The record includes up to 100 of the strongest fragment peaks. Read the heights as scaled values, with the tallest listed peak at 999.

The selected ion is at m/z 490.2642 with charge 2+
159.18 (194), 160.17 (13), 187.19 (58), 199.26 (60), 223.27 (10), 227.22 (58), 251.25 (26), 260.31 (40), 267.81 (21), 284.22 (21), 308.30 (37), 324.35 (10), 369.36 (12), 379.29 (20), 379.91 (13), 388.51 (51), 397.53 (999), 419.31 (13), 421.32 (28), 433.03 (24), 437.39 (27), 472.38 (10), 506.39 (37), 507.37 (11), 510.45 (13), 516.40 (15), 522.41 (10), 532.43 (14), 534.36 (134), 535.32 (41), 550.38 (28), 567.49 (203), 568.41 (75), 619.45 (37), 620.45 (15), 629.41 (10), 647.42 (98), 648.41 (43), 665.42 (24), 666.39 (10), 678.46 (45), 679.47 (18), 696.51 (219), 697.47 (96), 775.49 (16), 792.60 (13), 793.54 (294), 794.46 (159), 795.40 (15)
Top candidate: DAPEGLHIK
Posterior probability: 0.99
Molecular formula: C43H70N12O14 | Mass error: +0.4 ppm | Matched intensity: 72% | Bonds covered: 5 of 8 | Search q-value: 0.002 | Residues whose order the peaks leave open: G5-H7, I8-K9
Fragment matches: {"159.18": "a2", "187.19": "b2", "260.31": "y2", "284.22": "b3", "379.29": "y3-H2O", "397.53": "y7²⁺ or y3", "433.03": "y8²⁺", "550.38": "y5-NH3", "567.49": "y5", "568.41": "y5 isotope", "678.46": "y6-H2O", "696.51": "y6", "697.47": "y6 isotope", "793.54": "y7", "794.46": "y7 isotope"}

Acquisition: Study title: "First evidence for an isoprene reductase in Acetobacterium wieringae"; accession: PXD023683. Sample details: organism: enrichment culture (Acetobacterium wieringae and Comamonas sp.); material: cells; medium: H2/bicarbonate minimal medium; treatment: isoprene; time: 10 days. The sample was digested using trypsin. Instrument = Orbitrap Fusion Lumos; fragmentation = HCD. The fragment scans are low resolution (about ±0.5 m/z).